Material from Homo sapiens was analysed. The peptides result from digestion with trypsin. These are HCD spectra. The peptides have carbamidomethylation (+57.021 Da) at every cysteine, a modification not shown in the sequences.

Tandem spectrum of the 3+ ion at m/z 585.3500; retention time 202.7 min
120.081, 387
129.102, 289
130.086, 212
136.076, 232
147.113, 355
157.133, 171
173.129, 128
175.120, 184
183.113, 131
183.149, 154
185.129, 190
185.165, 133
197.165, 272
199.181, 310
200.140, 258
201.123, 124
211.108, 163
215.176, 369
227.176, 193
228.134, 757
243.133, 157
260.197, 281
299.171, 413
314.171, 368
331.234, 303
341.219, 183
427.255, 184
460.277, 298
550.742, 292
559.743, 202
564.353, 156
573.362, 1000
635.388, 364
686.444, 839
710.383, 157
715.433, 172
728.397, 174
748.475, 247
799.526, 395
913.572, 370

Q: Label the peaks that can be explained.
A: 147.113 [y1], 260.197 [y2], 331.234 [y3], 460.277 [y4], 573.362 [y5], 686.444 [y6], 799.526 [y7], 913.572 [y8], 228.134 [b2], 299.171 [b3], 728.397 [b7], 129.102 [y1-H2O], 130.086 [y1-NH3], 211.108 [b2-NH3], 710.383 [b7-H2O], 200.140 [a2], 157.133 [AL-CO internal], 185.129 [AL internal], 199.181 [LI-CO internal], 227.176 [LI internal], 243.133 [LE internal], 314.171 [LEA internal], 341.219 [LNL internal], 427.255 [ILEA internal]

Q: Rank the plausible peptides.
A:
* VQALTTNLNLILEALK [99%]

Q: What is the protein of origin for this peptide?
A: La-related protein 1B (LARP1B, Q659C4), residues 259 to 274.

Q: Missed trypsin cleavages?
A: None.